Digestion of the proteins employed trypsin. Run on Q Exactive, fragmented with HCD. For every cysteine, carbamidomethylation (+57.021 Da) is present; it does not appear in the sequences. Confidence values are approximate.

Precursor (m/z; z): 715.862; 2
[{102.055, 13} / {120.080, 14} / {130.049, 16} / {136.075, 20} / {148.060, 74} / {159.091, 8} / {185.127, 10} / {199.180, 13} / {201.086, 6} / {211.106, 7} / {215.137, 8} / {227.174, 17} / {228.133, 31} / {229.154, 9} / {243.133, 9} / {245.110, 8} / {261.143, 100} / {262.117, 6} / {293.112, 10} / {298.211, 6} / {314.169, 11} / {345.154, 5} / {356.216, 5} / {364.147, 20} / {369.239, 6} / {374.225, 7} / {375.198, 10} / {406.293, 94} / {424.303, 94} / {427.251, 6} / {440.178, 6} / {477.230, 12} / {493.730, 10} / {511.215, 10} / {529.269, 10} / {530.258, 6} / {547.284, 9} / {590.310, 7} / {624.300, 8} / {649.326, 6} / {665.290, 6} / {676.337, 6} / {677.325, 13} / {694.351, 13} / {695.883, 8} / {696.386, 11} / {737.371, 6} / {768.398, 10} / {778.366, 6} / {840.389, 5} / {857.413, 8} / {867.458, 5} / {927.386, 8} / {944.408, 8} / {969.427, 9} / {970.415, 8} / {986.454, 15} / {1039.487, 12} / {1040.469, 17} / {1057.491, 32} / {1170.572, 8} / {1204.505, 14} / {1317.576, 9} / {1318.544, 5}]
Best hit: LNFTAFYEALLE (firm, 98%)
Modifications: none; Molecular formula: C69H99N13O20; Monoisotopic mass: 1429.7129 Da; Intensity explained: 63%; Bonds covered: 9 of 11; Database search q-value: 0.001; Observed mass: 1429.709 Da; Cleavage: one end was not made by the enzyme; Residues the ladder does not order: L1-N2, T4-A5
Assigned peaks: E immonium at 102.06; F immonium at 120.08; y1-H2O at 130.05; Y immonium at 136.08; y1 at 148.06; int AL at 185.13; int LL-CO at 199.18; int EA at 201.09; b2-NH3 at 211.11; int LL at 227.17; b2 at 228.13; y2-H2O at 243.13; y2 at 261.14; int NF at 262.12; int YE at 293.11; int ALL at 298.21; int EAL at 314.17; y3-H2O at 356.22; int YEA at 364.15; y3 at 374.23; b3 at 375.20; y4-H2O at 427.25; int FYE at 440.18; int YEAL at 477.23; int AFYE at 511.22; b5-H2O at 529.27; b5-NH3 at 530.26; b5 at 547.28; b6-H2O at 676.34; b6-NH3 at 677.33; b6 at 694.35; y6 at 737.37; b7-NH3 at 840.39; b7 at 857.41; b8-NH3 at 969.43; b8 at 986.45; b9-H2O at 1039.49; b9-NH3 at 1040.47; b9 at 1057.49; b10 at 1170.57